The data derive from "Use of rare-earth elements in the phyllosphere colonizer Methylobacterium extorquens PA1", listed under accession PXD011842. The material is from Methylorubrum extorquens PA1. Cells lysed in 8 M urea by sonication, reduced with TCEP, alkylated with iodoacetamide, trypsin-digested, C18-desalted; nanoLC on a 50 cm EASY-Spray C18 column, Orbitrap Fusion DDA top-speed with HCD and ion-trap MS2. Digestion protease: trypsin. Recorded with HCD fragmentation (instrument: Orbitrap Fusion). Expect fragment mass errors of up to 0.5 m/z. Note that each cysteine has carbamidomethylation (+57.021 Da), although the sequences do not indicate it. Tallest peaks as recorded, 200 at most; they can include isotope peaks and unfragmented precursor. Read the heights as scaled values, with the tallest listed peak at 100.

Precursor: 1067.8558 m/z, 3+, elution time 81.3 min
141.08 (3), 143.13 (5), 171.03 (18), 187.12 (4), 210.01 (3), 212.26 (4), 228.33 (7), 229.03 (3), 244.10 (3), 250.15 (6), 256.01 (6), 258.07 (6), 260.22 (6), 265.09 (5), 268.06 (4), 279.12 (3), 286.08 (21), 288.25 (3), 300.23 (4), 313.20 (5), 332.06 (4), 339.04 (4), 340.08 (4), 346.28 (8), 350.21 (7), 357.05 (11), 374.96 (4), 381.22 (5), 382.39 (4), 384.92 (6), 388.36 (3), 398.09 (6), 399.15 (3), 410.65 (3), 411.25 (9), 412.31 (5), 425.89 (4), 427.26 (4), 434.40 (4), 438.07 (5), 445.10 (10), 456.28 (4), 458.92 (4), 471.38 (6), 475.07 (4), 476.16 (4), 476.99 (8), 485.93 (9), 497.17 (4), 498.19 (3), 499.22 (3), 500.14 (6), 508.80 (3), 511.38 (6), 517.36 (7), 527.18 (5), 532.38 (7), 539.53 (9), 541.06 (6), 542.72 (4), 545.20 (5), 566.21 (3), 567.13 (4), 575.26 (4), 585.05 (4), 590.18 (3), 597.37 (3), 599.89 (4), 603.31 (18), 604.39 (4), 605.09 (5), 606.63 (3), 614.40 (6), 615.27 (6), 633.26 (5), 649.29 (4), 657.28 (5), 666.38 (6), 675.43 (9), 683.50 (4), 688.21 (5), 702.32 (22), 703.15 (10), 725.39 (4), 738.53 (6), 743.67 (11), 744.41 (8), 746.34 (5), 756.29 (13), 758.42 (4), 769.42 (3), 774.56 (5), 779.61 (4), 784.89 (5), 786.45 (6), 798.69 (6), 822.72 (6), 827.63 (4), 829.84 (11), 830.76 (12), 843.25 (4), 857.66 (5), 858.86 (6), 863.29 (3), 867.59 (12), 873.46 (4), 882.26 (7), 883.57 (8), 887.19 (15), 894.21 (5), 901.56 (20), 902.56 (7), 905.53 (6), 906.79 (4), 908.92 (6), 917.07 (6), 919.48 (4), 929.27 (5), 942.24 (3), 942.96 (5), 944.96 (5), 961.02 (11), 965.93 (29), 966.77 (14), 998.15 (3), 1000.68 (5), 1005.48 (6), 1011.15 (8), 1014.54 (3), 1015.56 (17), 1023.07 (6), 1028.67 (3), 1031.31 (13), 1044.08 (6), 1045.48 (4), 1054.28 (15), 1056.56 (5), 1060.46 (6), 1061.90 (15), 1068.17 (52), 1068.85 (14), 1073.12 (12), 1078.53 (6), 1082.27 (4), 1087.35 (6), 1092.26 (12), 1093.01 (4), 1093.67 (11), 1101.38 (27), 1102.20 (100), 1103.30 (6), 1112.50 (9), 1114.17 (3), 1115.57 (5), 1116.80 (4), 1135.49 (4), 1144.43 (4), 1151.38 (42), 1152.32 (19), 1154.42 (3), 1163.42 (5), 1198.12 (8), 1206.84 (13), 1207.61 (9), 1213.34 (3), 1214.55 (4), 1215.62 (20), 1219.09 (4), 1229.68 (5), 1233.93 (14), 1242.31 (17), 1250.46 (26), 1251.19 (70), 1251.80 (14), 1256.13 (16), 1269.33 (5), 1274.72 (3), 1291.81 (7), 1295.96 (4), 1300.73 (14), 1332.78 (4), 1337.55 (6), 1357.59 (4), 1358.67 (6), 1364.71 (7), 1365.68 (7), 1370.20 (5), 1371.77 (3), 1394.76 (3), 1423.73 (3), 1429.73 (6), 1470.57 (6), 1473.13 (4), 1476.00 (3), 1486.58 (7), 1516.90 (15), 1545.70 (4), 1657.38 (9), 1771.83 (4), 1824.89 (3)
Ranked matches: no reliable match